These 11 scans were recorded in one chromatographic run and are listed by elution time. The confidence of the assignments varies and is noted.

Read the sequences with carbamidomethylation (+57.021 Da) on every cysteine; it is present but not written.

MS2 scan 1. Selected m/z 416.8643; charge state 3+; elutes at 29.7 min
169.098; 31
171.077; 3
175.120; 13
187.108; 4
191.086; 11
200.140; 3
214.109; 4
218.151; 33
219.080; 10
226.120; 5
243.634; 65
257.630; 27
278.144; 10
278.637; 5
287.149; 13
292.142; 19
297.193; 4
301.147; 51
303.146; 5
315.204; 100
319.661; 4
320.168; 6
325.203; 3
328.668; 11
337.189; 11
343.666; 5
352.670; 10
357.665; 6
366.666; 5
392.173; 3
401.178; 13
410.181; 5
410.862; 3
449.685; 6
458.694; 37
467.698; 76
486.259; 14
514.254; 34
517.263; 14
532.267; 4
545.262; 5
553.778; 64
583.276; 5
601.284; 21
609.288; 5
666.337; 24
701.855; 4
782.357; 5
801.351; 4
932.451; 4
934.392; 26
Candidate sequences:
1. YRGHSMSDPAK (secure, 99%)
Fragment assignments:
169.098; 31 (internal PA)
171.077; 3 (unknown)
175.120; 13 (unknown)
187.108; 4 (unknown)
191.086; 11 (internal SM-CO)
200.140; 3 (y2-H2O)
214.109; 4 (unknown)
218.151; 33 (y2)
219.080; 10 (internal SM)
226.120; 5 (unknown)
243.634; 65 (unknown)
257.630; 27 (b4 2+)
278.144; 10 (unknown)
278.637; 5 (unknown)
287.149; 13 (unknown)
292.142; 19 (b5-H2O 2+)
297.193; 4 (y3-H2O)
301.147; 51 (b5 2+)
303.146; 5 (b2-NH3)
315.204; 100 (y3)
319.661; 4 (unknown)
320.168; 6 (b2)
325.203; 3 (unknown)
328.668; 11 (unknown)
337.189; 11 (unknown)
343.666; 5 (unknown)
352.670; 10 (unknown)
357.665; 6 (b6-H2O 2+)
366.666; 5 (b6 2+)
392.173; 3 (unknown)
401.178; 13 (b7-H2O 2+)
410.181; 5 (b7 2+)
410.862; 3 (p-H2O 3+)
449.685; 6 (unknown)
458.694; 37 (b8-H2O 2+)
467.698; 76 (b8 2+)
486.259; 14 (a4)
514.254; 34 (b4)
517.263; 14 (y5)
532.267; 4 (unknown)
545.262; 5 (unknown)
553.778; 64 (unknown)
583.276; 5 (b5-H2O)
601.284; 21 (b5)
609.288; 5 (unknown)
666.337; 24 (unknown)
701.855; 4 (unknown)
782.357; 5 (unknown)
801.351; 4 (b7-H2O)
932.451; 4 (unknown)
934.392; 26 (b8)

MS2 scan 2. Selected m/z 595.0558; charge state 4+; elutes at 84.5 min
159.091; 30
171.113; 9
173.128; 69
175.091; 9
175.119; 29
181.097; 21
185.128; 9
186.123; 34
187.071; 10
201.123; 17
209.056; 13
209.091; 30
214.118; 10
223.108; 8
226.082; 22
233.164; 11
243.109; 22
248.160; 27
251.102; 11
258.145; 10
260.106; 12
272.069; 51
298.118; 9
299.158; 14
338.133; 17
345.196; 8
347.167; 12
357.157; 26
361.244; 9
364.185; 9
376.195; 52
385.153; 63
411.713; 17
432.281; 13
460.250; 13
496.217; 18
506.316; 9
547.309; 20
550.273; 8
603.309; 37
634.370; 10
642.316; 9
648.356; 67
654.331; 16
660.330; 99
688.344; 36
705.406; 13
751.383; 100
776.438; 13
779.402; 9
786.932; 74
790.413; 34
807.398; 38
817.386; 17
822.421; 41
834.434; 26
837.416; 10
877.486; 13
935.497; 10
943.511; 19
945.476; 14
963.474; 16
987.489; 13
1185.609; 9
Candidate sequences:
1. NQSTVAQHNVISYIAPGHLGDR (probable, 90%)
Fragment assignments:
159.091; 30 (unknown)
171.113; 9 (unknown)
173.128; 69 (unknown)
175.091; 9 (unknown)
175.119; 29 (y1)
181.097; 21 (unknown)
185.128; 9 (unknown)
186.123; 34 (unknown)
187.071; 10 (unknown)
201.123; 17 (unknown)
209.056; 13 (unknown)
209.091; 30 (unknown)
214.118; 10 (unknown)
223.108; 8 (unknown)
226.082; 22 (b2-NH3)
233.164; 11 (unknown)
243.109; 22 (b2)
248.160; 27 (unknown)
251.102; 11 (unknown)
258.145; 10 (unknown)
260.106; 12 (unknown)
272.069; 51 (unknown)
298.118; 9 (unknown)
299.158; 14 (y5 2+)
338.133; 17 (unknown)
345.196; 8 (unknown)
347.167; 12 (y3)
357.157; 26 (unknown)
361.244; 9 (unknown)
364.185; 9 (internal ISY)
376.195; 52 (y7 2+)
385.153; 63 (unknown)
411.713; 17 (y8 2+)
432.281; 13 (unknown)
460.250; 13 (y4)
496.217; 18 (unknown)
506.316; 9 (unknown)
547.309; 20 (unknown)
550.273; 8 (unknown)
603.309; 37 (unknown)
634.370; 10 (unknown)
642.316; 9 (unknown)
648.356; 67 (unknown)
654.331; 16 (y6)
660.330; 99 (unknown)
688.344; 36 (unknown)
705.406; 13 (unknown)
751.383; 100 (y7)
776.438; 13 (unknown)
779.402; 9 (unknown)
786.932; 74 (unknown)
790.413; 34 (unknown)
807.398; 38 (unknown)
817.386; 17 (unknown)
822.421; 41 (y8)
834.434; 26 (unknown)
837.416; 10 (unknown)
877.486; 13 (unknown)
935.497; 10 (y9)
943.511; 19 (unknown)
945.476; 14 (unknown)
963.474; 16 (unknown)
987.489; 13 (unknown)
1185.609; 9 (y11)
Apparently also in the isolation window: AMGIEPGDMIR/2 at m/z 595.29, with 260.106: b3; 688.344: y6; 817.386: y7; 987.489: y9

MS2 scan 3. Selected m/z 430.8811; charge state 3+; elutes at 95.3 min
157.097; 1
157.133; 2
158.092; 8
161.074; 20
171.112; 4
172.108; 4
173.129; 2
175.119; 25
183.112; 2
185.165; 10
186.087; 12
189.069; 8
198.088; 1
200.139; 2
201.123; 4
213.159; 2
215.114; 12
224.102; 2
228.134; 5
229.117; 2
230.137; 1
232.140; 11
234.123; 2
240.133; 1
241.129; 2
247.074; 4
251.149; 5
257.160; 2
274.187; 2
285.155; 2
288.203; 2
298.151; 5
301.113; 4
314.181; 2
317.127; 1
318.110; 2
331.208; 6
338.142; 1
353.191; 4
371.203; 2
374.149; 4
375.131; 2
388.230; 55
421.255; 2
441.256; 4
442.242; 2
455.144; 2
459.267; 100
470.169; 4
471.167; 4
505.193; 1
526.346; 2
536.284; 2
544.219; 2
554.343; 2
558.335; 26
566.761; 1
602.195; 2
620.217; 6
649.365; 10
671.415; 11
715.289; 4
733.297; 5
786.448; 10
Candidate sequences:
1. GMGGAMDLVAGVGR (secure, 99%)
Fragment assignments:
157.097; 1 (internal GV)
157.133; 2 (unknown)
158.092; 8 (y1-NH3)
161.074; 20 (a2)
171.112; 4 (internal VA)
172.108; 4 (unknown)
173.129; 2 (unknown)
175.119; 25 (y1)
183.112; 2 (unknown)
185.165; 10 (internal LV-CO)
186.087; 12 (internal GGA)
189.069; 8 (b2)
198.088; 1 (unknown)
200.139; 2 (unknown)
201.123; 4 (internal DL-CO)
213.159; 2 (internal LV)
215.114; 12 (y2-NH3)
224.102; 2 (unknown)
228.134; 5 (internal VAG)
229.117; 2 (internal DL)
230.137; 1 (y5 2+)
232.140; 11 (y2)
234.123; 2 (unknown)
240.133; 1 (unknown)
241.129; 2 (unknown)
247.074; 4 (internal MD)
251.149; 5 (unknown)
257.160; 2 (unknown)
274.187; 2 (unknown)
285.155; 2 (internal AGVG)
288.203; 2 (unknown)
298.151; 5 (unknown)
301.113; 4 (unknown)
314.181; 2 (y3-NH3)
317.127; 1 (internal MGGA)
318.110; 2 (internal AMD)
331.208; 6 (y3)
338.142; 1 (unknown)
353.191; 4 (unknown)
371.203; 2 (y4-NH3)
374.149; 4 (b5)
375.131; 2 (internal GAMD)
388.230; 55 (y4)
421.255; 2 (unknown)
441.256; 4 (unknown)
442.242; 2 (y5-NH3)
455.144; 2 (unknown)
459.267; 100 (y5)
470.169; 4 (unknown)
471.167; 4 (unknown)
505.193; 1 (b6)
526.346; 2 (unknown)
536.284; 2 (unknown)
544.219; 2 (unknown)
554.343; 2 (unknown)
558.335; 26 (y6)
566.761; 1 (unknown)
602.195; 2 (unknown)
620.217; 6 (b7)
649.365; 10 (unknown)
671.415; 11 (y7)
715.289; 4 (b8-H2O)
733.297; 5 (b8)
786.448; 10 (y8)

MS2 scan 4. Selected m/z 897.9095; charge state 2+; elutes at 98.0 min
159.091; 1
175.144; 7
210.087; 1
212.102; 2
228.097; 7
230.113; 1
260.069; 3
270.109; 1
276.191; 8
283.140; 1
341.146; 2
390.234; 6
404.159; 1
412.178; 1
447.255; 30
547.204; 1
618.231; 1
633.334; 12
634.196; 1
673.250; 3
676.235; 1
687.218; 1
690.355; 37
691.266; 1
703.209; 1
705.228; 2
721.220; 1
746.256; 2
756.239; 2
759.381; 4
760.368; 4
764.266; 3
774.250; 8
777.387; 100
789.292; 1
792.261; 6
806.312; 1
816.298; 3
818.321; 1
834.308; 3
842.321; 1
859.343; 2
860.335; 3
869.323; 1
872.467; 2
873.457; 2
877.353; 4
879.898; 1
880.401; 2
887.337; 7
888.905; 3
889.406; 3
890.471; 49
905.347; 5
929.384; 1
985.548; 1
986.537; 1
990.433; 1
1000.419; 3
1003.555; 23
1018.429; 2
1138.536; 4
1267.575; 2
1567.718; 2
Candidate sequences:
1. EIMATEDLSDVVADMR (uncertain, 60%)
Fragment assignments:
159.091; 1 (unknown)
175.144; 7 (unknown)
210.087; 1 (unknown)
212.102; 2 (unknown)
228.097; 7 (unknown)
230.113; 1 (unknown)
260.069; 3 (unknown)
270.109; 1 (unknown)
276.191; 8 (unknown)
283.140; 1 (unknown)
341.146; 2 (unknown)
390.234; 6 (unknown)
404.159; 1 (y3-NH3)
412.178; 1 (unknown)
447.255; 30 (unknown)
547.204; 1 (unknown)
618.231; 1 (unknown)
633.334; 12 (unknown)
634.196; 1 (unknown)
673.250; 3 (unknown)
676.235; 1 (unknown)
687.218; 1 (unknown)
690.355; 37 (y6)
691.266; 1 (unknown)
703.209; 1 (unknown)
705.228; 2 (unknown)
721.220; 1 (unknown)
746.256; 2 (unknown)
756.239; 2 (unknown)
759.381; 4 (unknown)
760.368; 4 (unknown)
764.266; 3 (unknown)
774.250; 8 (unknown)
777.387; 100 (unknown)
789.292; 1 (unknown)
792.261; 6 (unknown)
806.312; 1 (unknown)
816.298; 3 (unknown)
818.321; 1 (unknown)
834.308; 3 (unknown)
842.321; 1 (unknown)
859.343; 2 (unknown)
860.335; 3 (unknown)
869.323; 1 (unknown)
872.467; 2 (unknown)
873.457; 2 (unknown)
877.353; 4 (unknown)
879.898; 1 (unknown)
880.401; 2 (unknown)
887.337; 7 (unknown)
888.905; 3 (p-H2O 2+)
889.406; 3 (p-NH3 2+)
890.471; 49 (unknown)
905.347; 5 (unknown)
929.384; 1 (unknown)
985.548; 1 (unknown)
986.537; 1 (unknown)
990.433; 1 (b9)
1000.419; 3 (unknown)
1003.555; 23 (unknown)
1018.429; 2 (unknown)
1138.536; 4 (unknown)
1267.575; 2 (unknown)
1567.718; 2 (unknown)

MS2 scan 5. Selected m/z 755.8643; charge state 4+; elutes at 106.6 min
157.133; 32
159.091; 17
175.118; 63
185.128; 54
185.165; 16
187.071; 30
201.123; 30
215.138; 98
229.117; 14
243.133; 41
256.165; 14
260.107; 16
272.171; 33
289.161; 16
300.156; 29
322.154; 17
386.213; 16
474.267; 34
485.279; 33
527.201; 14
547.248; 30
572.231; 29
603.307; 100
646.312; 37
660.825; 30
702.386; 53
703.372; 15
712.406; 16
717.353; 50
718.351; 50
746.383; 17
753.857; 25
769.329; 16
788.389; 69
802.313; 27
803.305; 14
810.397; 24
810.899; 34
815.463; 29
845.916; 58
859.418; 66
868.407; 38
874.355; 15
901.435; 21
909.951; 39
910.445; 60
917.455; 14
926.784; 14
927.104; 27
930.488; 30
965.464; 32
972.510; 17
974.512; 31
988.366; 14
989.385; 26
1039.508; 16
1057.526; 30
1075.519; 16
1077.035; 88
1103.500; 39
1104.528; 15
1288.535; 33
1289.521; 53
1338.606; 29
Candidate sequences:
1. LEGNM[Oxidation]AHVPSWRPDVQGEADLVEEVAR (secure, 99%)
Fragment assignments:
157.133; 32 (unknown)
159.091; 17 (W immonium)
175.118; 63 (y1)
185.128; 54 (unknown)
185.165; 16 (unknown)
187.071; 30 (unknown)
201.123; 30 (unknown)
215.138; 98 (a2)
229.117; 14 (unknown)
243.133; 41 (b2)
256.165; 14 (unknown)
260.107; 16 (unknown)
272.171; 33 (unknown)
289.161; 16 (unknown)
300.156; 29 (b3)
322.154; 17 (unknown)
386.213; 16 (unknown)
474.267; 34 (y4)
485.279; 33 (unknown)
527.201; 14 (unknown)
547.248; 30 (unknown)
572.231; 29 (unknown)
603.307; 100 (y5)
646.312; 37 (unknown)
660.825; 30 (unknown)
702.386; 53 (y6)
703.372; 15 (unknown)
712.406; 16 (unknown)
717.353; 50 (unknown)
718.351; 50 (y19 3+)
746.383; 17 (unknown)
753.857; 25 (unknown)
769.329; 16 (b7)
788.389; 69 (unknown)
802.313; 27 (unknown)
803.305; 14 (unknown)
810.397; 24 (unknown)
810.899; 34 (unknown)
815.463; 29 (y7)
845.916; 58 (unknown)
859.418; 66 (unknown)
868.407; 38 (b8)
874.355; 15 (unknown)
901.435; 21 (unknown)
909.951; 39 (unknown)
910.445; 60 (unknown)
917.455; 14 (b16 2+)
926.784; 14 (y25 3+)
927.104; 27 (unknown)
930.488; 30 (y8)
965.464; 32 (b9)
972.510; 17 (unknown)
974.512; 31 (unknown)
988.366; 14 (unknown)
989.385; 26 (unknown)
1039.508; 16 (unknown)
1057.526; 30 (unknown)
1075.519; 16 (unknown)
1077.035; 88 (y19 2+)
1103.500; 39 (b20 2+)
1104.528; 15 (unknown)
1288.535; 33 (unknown)
1289.521; 53 (unknown)
1338.606; 29 (b24 2+)

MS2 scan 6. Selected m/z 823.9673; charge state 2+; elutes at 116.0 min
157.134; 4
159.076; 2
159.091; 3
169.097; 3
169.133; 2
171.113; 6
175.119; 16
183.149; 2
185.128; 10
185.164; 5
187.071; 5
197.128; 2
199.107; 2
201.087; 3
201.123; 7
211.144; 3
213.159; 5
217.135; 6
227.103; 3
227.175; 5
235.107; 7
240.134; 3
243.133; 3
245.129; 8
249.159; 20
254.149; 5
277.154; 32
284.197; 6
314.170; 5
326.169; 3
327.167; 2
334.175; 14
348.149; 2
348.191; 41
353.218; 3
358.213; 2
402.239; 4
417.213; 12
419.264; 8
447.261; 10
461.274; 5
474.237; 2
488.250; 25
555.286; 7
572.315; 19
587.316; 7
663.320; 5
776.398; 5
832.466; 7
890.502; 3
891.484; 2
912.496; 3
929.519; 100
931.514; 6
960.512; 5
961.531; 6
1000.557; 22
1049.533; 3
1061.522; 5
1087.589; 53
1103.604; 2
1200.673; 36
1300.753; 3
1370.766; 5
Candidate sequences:
1. LYAVLSAPFIPAASAR (secure, 99%)
Fragment assignments:
157.134; 4 (unknown)
159.076; 2 (internal SA)
159.091; 3 (unknown)
169.097; 3 (internal AP)
169.133; 2 (unknown)
171.113; 6 (internal AV)
175.119; 16 (y1)
183.149; 2 (internal IP-CO)
185.128; 10 (unknown)
185.164; 5 (internal VL-CO)
187.071; 5 (unknown)
197.128; 2 (unknown)
199.107; 2 (unknown)
201.087; 3 (unknown)
201.123; 7 (internal LS)
211.144; 3 (internal IP)
213.159; 5 (internal VL)
217.135; 6 (internal PF-CO)
227.103; 3 (unknown)
227.175; 5 (unknown)
235.107; 7 (internal YA)
240.134; 3 (internal PAA)
243.133; 3 (unknown)
245.129; 8 (internal PF)
249.159; 20 (a2)
254.149; 5 (unknown)
277.154; 32 (b2)
284.197; 6 (internal AVL)
314.170; 5 (unknown)
326.169; 3 (unknown)
327.167; 2 (internal PAAS)
334.175; 14 (internal YAV)
348.149; 2 (unknown)
348.191; 41 (b3)
353.218; 3 (internal IPAA)
358.213; 2 (internal PFI)
402.239; 4 (unknown)
417.213; 12 (unknown)
419.264; 8 (a4)
447.261; 10 (b4)
461.274; 5 (unknown)
474.237; 2 (unknown)
488.250; 25 (unknown)
555.286; 7 (y6-NH3)
572.315; 19 (y6)
587.316; 7 (unknown)
663.320; 5 (unknown)
776.398; 5 (unknown)
832.466; 7 (y8)
890.502; 3 (unknown)
891.484; 2 (unknown)
912.496; 3 (y9-NH3)
929.519; 100 (y9)
931.514; 6 (unknown)
960.512; 5 (unknown)
961.531; 6 (unknown)
1000.557; 22 (y10)
1049.533; 3 (unknown)
1061.522; 5 (unknown)
1087.589; 53 (y11)
1103.604; 2 (unknown)
1200.673; 36 (y12)
1300.753; 3 (unknown)
1370.766; 5 (y14)

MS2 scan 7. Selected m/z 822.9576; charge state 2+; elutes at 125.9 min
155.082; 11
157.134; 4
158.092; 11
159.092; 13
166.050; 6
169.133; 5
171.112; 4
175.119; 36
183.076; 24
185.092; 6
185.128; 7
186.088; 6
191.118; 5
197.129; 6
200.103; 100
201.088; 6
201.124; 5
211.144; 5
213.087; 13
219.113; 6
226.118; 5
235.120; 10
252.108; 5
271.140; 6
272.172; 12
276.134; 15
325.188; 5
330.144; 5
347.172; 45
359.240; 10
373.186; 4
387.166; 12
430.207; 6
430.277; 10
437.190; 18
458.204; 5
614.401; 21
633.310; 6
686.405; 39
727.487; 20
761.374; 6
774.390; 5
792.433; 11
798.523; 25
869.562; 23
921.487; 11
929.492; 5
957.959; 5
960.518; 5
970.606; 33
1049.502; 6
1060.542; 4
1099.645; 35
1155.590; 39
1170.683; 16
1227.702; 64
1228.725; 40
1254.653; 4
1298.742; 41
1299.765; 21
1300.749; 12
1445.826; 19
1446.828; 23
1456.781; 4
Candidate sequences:
1. AQFAGAETAALALAALR (secure, 99%)
Fragment assignments:
155.082; 11 (unknown)
157.134; 4 (internal AL-CO)
158.092; 11 (y1-NH3)
159.092; 13 (unknown)
166.050; 6 (unknown)
169.133; 5 (unknown)
171.112; 4 (unknown)
175.119; 36 (y1)
183.076; 24 (b2-NH3)
185.092; 6 (unknown)
185.128; 7 (internal AL)
186.088; 6 (unknown)
191.118; 5 (internal FA-CO)
197.129; 6 (unknown)
200.103; 100 (b2)
201.088; 6 (internal AE)
201.124; 5 (unknown)
211.144; 5 (unknown)
213.087; 13 (unknown)
219.113; 6 (internal FA)
226.118; 5 (unknown)
235.120; 10 (unknown)
252.108; 5 (unknown)
271.140; 6 (unknown)
272.172; 12 (unknown)
276.134; 15 (internal QF)
325.188; 5 (unknown)
330.144; 5 (b3-NH3)
347.172; 45 (b3)
359.240; 10 (y3)
373.186; 4 (unknown)
387.166; 12 (unknown)
430.207; 6 (unknown)
430.277; 10 (y4)
437.190; 18 (unknown)
458.204; 5 (b5-NH3)
614.401; 21 (y6)
633.310; 6 (unknown)
686.405; 39 (unknown)
727.487; 20 (y7)
761.374; 6 (unknown)
774.390; 5 (unknown)
792.433; 11 (unknown)
798.523; 25 (y8)
869.562; 23 (y9)
921.487; 11 (unknown)
929.492; 5 (unknown)
957.959; 5 (unknown)
960.518; 5 (unknown)
970.606; 33 (y10)
1049.502; 6 (unknown)
1060.542; 4 (unknown)
1099.645; 35 (y11)
1155.590; 39 (unknown)
1170.683; 16 (y12)
1227.702; 64 (y13)
1228.725; 40 (unknown)
1254.653; 4 (unknown)
1298.742; 41 (y14)
1299.765; 21 (unknown)
1300.749; 12 (unknown)
1445.826; 19 (y15)
1446.828; 23 (y15 isotope)
1456.781; 4 (unknown)

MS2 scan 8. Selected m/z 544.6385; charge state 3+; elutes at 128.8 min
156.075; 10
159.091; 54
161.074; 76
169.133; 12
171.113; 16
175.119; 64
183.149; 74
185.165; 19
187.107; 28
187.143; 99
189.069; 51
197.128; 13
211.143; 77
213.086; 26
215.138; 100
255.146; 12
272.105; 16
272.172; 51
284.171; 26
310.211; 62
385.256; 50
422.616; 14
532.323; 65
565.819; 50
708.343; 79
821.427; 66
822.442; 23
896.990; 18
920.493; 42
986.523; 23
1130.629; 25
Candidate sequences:
1. GMTLVPLVLYFNHK (probable, 90%)
Fragment assignments:
156.075; 10 (unknown)
159.091; 54 (unknown)
161.074; 76 (a2)
169.133; 12 (unknown)
171.113; 16 (unknown)
175.119; 64 (unknown)
183.149; 74 (unknown)
185.165; 19 (unknown)
187.107; 28 (unknown)
187.143; 99 (unknown)
189.069; 51 (b2)
197.128; 13 (unknown)
211.143; 77 (unknown)
213.086; 26 (unknown)
215.138; 100 (unknown)
255.146; 12 (unknown)
272.105; 16 (b3-H2O)
272.172; 51 (unknown)
284.171; 26 (y2)
310.211; 62 (internal LVP)
385.256; 50 (unknown)
422.616; 14 (unknown)
532.323; 65 (unknown)
565.819; 50 (y9 2+)
708.343; 79 (y5)
821.427; 66 (y6)
822.442; 23 (unknown)
896.990; 18 (unknown)
920.493; 42 (y7)
986.523; 23 (unknown)
1130.629; 25 (y9)

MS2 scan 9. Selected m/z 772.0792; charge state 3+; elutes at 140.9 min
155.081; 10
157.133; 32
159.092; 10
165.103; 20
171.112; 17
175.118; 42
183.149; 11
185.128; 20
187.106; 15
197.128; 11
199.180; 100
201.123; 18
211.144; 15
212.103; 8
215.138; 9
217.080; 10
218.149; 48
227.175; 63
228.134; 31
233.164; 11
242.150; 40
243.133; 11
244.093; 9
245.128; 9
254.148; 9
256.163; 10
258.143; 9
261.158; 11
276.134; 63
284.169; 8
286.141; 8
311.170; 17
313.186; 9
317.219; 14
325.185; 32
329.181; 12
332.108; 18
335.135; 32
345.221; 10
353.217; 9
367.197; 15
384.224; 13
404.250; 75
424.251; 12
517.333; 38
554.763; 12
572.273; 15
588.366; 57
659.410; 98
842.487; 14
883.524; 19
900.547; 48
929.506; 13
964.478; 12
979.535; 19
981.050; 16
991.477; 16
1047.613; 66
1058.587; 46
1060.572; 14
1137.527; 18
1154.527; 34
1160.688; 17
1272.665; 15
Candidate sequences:
1. IISEDYVNGYLFQLAALSVAK (secure, 99%)
Fragment assignments:
155.081; 10 (unknown)
157.133; 32 (internal LA-CO)
159.092; 10 (unknown)
165.103; 20 (unknown)
171.112; 17 (internal VA)
175.118; 42 (unknown)
183.149; 11 (unknown)
185.128; 20 (internal LA)
187.106; 15 (internal SV)
197.128; 11 (unknown)
199.180; 100 (a2)
201.123; 18 (y2-NH3)
211.144; 15 (unknown)
212.103; 8 (unknown)
215.138; 9 (unknown)
217.080; 10 (internal SE)
218.149; 48 (y2)
227.175; 63 (b2)
228.134; 31 (unknown)
233.164; 11 (internal LF-CO)
242.150; 40 (internal QL)
243.133; 11 (unknown)
244.093; 9 (unknown)
245.128; 9 (unknown)
254.148; 9 (unknown)
256.163; 10 (internal LAA)
258.143; 9 (internal SVA)
261.158; 11 (internal LF)
276.134; 63 (internal FQ)
284.169; 8 (unknown)
286.141; 8 (unknown)
311.170; 17 (unknown)
313.186; 9 (internal QLA)
317.219; 14 (y3)
325.185; 32 (unknown)
329.181; 12 (unknown)
332.108; 18 (internal SED)
335.135; 32 (internal NGY)
345.221; 10 (unknown)
353.217; 9 (unknown)
367.197; 15 (unknown)
384.224; 13 (internal QLAA)
404.250; 75 (y4)
424.251; 12 (unknown)
517.333; 38 (y5)
554.763; 12 (unknown)
572.273; 15 (unknown)
588.366; 57 (y6)
659.410; 98 (y7)
842.487; 14 (unknown)
883.524; 19 (y9-NH3)
900.547; 48 (y9)
929.506; 13 (unknown)
964.478; 12 (unknown)
979.535; 19 (unknown)
981.050; 16 (unknown)
991.477; 16 (b9)
1047.613; 66 (y10)
1058.587; 46 (unknown)
1060.572; 14 (unknown)
1137.527; 18 (b10-NH3)
1154.527; 34 (b10)
1160.688; 17 (y11)
1272.665; 15 (unknown)

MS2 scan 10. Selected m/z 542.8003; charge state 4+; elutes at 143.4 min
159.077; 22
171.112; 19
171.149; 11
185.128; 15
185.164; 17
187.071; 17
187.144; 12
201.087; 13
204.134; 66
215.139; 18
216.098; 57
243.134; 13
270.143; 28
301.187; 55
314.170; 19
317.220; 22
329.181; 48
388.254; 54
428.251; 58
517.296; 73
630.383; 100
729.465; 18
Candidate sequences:
1. SAGIVVADSPATLGEAVLEAIGK (probable, 90%)
Fragment assignments:
159.077; 22 (b2)
171.112; 19 (internal GI)
171.149; 11 (unknown)
185.128; 15 (internal AI)
185.164; 17 (unknown)
187.071; 17 (internal AD)
187.144; 12 (internal TL-CO)
201.087; 13 (internal EA)
204.134; 66 (y2)
215.139; 18 (internal TL)
216.098; 57 (b3)
243.134; 13 (internal LE)
270.143; 28 (internal PAT)
301.187; 55 (a4)
314.170; 19 (internal LEA)
317.220; 22 (y3)
329.181; 48 (b4)
388.254; 54 (y4)
428.251; 58 (b5)
517.296; 73 (y5)
630.383; 100 (y6)
729.465; 18 (unknown)

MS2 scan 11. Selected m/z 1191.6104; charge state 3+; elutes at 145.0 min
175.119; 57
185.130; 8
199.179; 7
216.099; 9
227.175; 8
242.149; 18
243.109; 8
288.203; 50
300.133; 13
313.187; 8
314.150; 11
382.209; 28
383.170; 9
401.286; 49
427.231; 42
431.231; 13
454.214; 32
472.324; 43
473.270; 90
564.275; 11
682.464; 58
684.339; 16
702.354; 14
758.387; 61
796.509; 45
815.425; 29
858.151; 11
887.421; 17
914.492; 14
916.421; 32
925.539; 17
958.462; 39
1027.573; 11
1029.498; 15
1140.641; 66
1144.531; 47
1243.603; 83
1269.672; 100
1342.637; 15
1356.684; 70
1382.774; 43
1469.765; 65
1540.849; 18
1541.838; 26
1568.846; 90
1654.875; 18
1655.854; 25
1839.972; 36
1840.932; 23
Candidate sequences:
1. ALGANPGPMAFSEVFTSLQNGTIESQENPLALIR (secure, 99%)
Fragment assignments:
175.119; 57 (y1)
185.130; 8 (b2)
199.179; 7 (unknown)
216.099; 9 (internal SQ)
227.175; 8 (unknown)
242.149; 18 (b3)
243.109; 8 (internal QN)
288.203; 50 (y2)
300.133; 13 (internal QNG)
313.187; 8 (b4)
314.150; 11 (unknown)
382.209; 28 (unknown)
383.170; 9 (unknown)
401.286; 49 (y3)
427.231; 42 (b5)
431.231; 13 (unknown)
454.214; 32 (internal PGPMA)
472.324; 43 (y4)
473.270; 90 (unknown)
564.275; 11 (b7-NH3)
682.464; 58 (y6)
684.339; 16 (unknown)
702.354; 14 (unknown)
758.387; 61 (unknown)
796.509; 45 (y7)
815.425; 29 (unknown)
858.151; 11 (unknown)
887.421; 17 (unknown)
914.492; 14 (unknown)
916.421; 32 (unknown)
925.539; 17 (y8)
958.462; 39 (unknown)
1027.573; 11 (unknown)
1029.498; 15 (unknown)
1140.641; 66 (y10)
1144.531; 47 (unknown)
1243.603; 83 (unknown)
1269.672; 100 (y11)
1342.637; 15 (b14)
1356.684; 70 (unknown)
1382.774; 43 (y12)
1469.765; 65 (unknown)
1540.849; 18 (y14)
1541.838; 26 (unknown)
1568.846; 90 (unknown)
1654.875; 18 (y15)
1655.854; 25 (unknown)
1839.972; 36 (unknown)
1840.932; 23 (unknown)
Apparently also in the isolation window: ILSMVDGVVLLVDAAEGPMPQTK/2 at m/z 1192.13, with 227.175: b2; 473.270: y4; 758.387: y7; 958.462: y9; 1029.498: y10; 1144.531: y11; 1243.603: y12; 1356.684: y13; 1469.765: y14

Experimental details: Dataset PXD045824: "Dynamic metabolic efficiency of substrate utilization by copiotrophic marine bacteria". The study's record names Alteromonas macleodii and Ruegeria pomeroyi DSS-3. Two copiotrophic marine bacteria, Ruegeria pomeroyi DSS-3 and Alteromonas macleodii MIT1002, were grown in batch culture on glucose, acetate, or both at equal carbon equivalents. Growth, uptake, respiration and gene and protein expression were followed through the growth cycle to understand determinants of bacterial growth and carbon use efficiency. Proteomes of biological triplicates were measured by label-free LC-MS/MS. The sample: strain: DSS-3; material: cells; medium: acetate. The protein sample was treated with trypsin for digestion. Recorded on Orbitrap Fusion.